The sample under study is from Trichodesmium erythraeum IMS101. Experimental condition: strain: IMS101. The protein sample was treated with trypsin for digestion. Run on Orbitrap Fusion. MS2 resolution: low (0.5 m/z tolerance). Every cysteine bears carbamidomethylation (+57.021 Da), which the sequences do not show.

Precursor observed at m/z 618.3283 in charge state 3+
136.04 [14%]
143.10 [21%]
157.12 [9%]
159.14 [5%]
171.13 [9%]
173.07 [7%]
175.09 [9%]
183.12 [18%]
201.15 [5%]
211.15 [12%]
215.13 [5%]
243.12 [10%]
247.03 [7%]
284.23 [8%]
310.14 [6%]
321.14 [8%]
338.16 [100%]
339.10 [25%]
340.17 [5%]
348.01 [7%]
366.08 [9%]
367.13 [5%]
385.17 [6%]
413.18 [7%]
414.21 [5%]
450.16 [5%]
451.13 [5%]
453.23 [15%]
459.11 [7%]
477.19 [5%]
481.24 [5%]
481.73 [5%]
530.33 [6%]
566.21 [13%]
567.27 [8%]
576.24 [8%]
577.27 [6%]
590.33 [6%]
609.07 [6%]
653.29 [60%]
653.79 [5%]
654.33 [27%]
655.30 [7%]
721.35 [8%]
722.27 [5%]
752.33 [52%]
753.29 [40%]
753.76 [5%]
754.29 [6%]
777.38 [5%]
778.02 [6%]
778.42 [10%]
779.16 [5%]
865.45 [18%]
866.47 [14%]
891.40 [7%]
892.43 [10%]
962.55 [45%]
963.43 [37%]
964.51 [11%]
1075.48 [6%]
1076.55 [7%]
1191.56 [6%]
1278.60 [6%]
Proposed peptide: GIIEYSDLPLVSIDYR 0.99
Chemical formula: C85H133N19O27 | Backbone bonds with an ion: 13 of 15 | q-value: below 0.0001 | Organism: Trichodesmium erythraeum | Residues the ladder does not order: G1-I2, S6-D7
Fragment ions:
* 136.04 = immonium Y
* 143.10 = a2
* 157.12 = y1-18
* 171.13 = b2
* 175.09 = y1
* 284.23 = b3
* 321.14 = y2-17
* 338.16 = y2
* 413.18 = b4
* 453.23 = y3
* 481.73 = y8^2
* 566.21 = y4
* 576.24 = b5
* 653.29 = y5
* 721.35 = y12^2
* 752.33 = y6
* 778.42 = b7
* 865.45 = y7
* 891.40 = b8
* 962.55 = y8
* 1075.48 = y9